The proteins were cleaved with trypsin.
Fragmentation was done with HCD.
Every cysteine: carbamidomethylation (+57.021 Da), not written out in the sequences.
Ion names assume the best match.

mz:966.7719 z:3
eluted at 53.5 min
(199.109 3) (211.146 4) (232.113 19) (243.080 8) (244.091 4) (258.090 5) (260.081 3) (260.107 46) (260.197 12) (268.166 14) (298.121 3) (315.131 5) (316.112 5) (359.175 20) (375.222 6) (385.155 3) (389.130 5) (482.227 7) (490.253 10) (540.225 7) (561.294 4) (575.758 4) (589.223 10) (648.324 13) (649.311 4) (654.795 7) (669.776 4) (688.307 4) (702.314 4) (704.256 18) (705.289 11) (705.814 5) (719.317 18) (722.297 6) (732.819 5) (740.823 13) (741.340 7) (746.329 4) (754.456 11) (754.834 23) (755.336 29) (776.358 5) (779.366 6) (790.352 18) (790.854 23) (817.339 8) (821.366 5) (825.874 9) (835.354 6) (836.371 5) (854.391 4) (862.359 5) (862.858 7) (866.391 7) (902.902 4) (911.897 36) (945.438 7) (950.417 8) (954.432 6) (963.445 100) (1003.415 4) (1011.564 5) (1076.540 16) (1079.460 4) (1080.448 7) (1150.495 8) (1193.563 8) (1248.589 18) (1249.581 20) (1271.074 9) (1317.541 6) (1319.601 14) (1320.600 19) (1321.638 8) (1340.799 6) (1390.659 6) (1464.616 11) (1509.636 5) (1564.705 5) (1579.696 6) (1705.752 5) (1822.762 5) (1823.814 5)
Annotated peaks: y2 +LK at 260.197 | y3 +D at 375.222 | y4 +D at 490.253 | y5 +A at 561.294 | y6 +S at 648.324 | y7 +M at 779.366 | y8 +S at 866.391 | y9 +P at 963.445 | y9++ at 482.227 | y10 +I at 1076.540 | y12 +GD at 1248.589 | y13 +A at 1319.601 | y14 +A at 1390.659 | y17 +DEA at 1705.752 | b2 +VC at 260.107 | b3 +V at 359.175 | b10 at 1193.563 | b11++ +D at 654.795 | b12++ +E at 719.317 | b13++ +A at 754.834 | b14 +A at 1579.696 | b14++ at 790.352 | b15++ +A at 825.874 | b16++ +G at 854.391 | b17 +D at 1822.762 | b17++ at 911.897 | y9-H2O at 945.438 | b13-NH3++ at 746.329 | b17-H2O++ at 902.902 | a2 at 232.113 | int IP at 211.146 | int DQ at 244.091 | int AAGD at 315.131 | int DEA at 316.112 | int SADD at 389.130 | b13++ 13C at 755.336 | b14++ 13C at 790.854 | y13 13C at 1320.600
Best hit: VCVFGDQHHLDEAAAGDIPSMSADDLK [0.99]
PTMs: only the fixed ones; Calculated mass: 2897.2960 Da; Precursor error: -0.7 ppm; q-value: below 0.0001; Observed mass: 2897.294 Da